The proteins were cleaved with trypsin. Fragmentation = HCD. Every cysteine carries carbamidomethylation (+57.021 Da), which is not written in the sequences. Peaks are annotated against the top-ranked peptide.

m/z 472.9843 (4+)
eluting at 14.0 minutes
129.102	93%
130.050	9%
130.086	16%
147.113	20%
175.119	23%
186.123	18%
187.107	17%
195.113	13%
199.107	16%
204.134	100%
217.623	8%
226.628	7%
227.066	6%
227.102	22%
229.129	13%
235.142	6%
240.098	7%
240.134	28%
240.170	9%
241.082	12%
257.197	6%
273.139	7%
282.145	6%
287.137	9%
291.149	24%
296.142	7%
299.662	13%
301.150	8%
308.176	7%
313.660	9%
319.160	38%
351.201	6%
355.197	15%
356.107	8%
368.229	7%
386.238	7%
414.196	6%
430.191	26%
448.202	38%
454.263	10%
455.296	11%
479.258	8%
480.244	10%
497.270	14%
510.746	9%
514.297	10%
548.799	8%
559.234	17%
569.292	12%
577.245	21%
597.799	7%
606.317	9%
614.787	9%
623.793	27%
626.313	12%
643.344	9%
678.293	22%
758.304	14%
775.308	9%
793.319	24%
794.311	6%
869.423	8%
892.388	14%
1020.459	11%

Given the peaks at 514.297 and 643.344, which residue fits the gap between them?
Here the gap is 129.047, a match for glutamate (E) with its residue mass of 129.043.

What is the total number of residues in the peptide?
Residue count: 16.

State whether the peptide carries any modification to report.
No reportable modification.

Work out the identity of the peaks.
147.11,y1
204.13,y2
319.16,y3
448.20,y4
577.25,y5
678.29,y6
793.32,y7
892.39,y8
510.75,y9++
623.79,y11++
257.20,b2
129.10,b2++
386.24,b3
514.30,b4
643.34,b5
548.80,b9++
606.32,b10++
130.09,y1-NH3
186.12,y2-H2O
187.11,y2-NH3
301.15,y3-H2O
430.19,y4-H2O
559.23,y5-H2O
775.31,y7-H2O
614.79,y11-H2O++
240.17,b2-NH3
368.23,b3-H2O
497.27,b4-NH3
626.31,b5-NH3
313.66,b5-NH3++
597.80,b10-NH3++
199.11,internal EP-CO
227.10,internal EP
355.20,internal PEK
454.26,internal PEKV
569.29,internal PEKVD

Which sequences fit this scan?
- KKEQEPEKVDTEEDGK (very strong)